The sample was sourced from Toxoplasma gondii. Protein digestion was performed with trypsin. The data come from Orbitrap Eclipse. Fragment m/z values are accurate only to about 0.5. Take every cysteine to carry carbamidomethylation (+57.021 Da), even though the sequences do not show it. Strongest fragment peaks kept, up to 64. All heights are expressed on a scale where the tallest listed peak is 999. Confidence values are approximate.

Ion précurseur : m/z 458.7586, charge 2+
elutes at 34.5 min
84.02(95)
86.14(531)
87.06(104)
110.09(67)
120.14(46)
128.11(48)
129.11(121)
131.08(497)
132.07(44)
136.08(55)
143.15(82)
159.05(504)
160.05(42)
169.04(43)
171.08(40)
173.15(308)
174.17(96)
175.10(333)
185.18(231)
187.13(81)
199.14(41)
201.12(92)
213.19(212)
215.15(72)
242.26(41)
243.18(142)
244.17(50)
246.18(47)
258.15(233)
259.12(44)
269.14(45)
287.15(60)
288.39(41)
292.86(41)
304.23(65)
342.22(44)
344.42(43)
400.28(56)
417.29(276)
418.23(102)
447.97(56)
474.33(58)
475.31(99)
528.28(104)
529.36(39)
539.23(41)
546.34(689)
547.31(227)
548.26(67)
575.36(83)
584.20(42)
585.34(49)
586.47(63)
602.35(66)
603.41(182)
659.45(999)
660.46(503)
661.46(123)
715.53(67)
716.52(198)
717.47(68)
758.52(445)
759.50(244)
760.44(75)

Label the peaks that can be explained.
[(175.10, "y1 +R"), (304.23, "y2 +E"), (417.29, "y3 +L"), (546.34, "y4 +E"), (659.45, "y5 +L"), (758.52, "y6 +V"), (159.05, "b2 +SA"), (258.15, "b3 +V"), (287.15, "y2-17"), (400.28, "y3-17"), (528.28, "y4-18"), (131.08, "a2"), (86.14, "Imm-L/I"), (418.23, "y3 M+1"), (547.31, "y4 M+1"), (660.46, "y5 M+1"), (759.50, "y6 M+1")]

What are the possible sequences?
1. SAVLELER	confident, 99%

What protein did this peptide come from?
Uncharacterized protein (TGME49_244470, S8GFE9), residues 1100 to 1107.

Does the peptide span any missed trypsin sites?
The peptide contains none.

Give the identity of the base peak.
Peak m/z 659.45 -> y5: the last 5 residues (LELER), charge 1+.

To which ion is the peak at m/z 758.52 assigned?
Peak m/z 758.52 -> y6: the last 6 residues (VLELER), charge 1+.